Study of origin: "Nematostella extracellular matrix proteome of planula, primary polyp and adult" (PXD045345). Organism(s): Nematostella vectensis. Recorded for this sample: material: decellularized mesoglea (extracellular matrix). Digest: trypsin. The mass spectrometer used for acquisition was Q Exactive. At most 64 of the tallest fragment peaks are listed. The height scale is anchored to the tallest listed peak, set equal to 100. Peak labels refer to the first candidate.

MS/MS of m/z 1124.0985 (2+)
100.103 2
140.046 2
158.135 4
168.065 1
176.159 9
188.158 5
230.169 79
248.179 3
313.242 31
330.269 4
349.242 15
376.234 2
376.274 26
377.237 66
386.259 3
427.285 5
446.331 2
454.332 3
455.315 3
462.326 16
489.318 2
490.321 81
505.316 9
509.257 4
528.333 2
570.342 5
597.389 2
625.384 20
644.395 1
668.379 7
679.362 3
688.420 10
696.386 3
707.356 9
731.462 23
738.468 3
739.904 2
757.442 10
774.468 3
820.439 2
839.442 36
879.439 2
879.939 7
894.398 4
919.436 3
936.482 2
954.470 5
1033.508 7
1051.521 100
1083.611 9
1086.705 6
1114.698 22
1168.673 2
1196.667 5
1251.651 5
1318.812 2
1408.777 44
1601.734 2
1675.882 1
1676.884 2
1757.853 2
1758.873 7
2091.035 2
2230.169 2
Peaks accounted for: whole tag 230.169, a1 349.242, y1 376.274, b1 377.237, internal K[+229.1629]P 455.315, a2 462.326, b2 490.321, y2 505.316, internal C[+47.9847]K[+229.1629] 509.257, internal K[+229.1629]PD 570.342, y3 668.379, b4 688.420, y8-NH3^2 696.386, internal PTC[+47.9847]K[+229.1629] 707.356, y5 839.442, y11^2 879.439, internal PTC[+47.9847]K[+229.1629]PD 919.436, y6 954.470, y7-H2O 1033.508, y7 1051.521, a6 1168.673, b6 1196.667
Ranking:
* [+229.1629]-FLPTC[+47.9847]K[+229.1629]PDGNYEK[+229.1629] (confidence 0.90)
Mods: a TMT 6/10/11-plex tag on the N-terminus, trioxidation on C5, a TMT 6/10/11-plex tag on K6 and a TMT 6/10/11-plex tag on K13; Chemical formula: C92[13C]12H162N19[15N]3O30S; Precursor mass error: -1.6 ppm; Explained intensity: 65%; Bonds covered: 9 of 12; Taxon: Nematostella vectensis; Observed mass: 2246.182 Da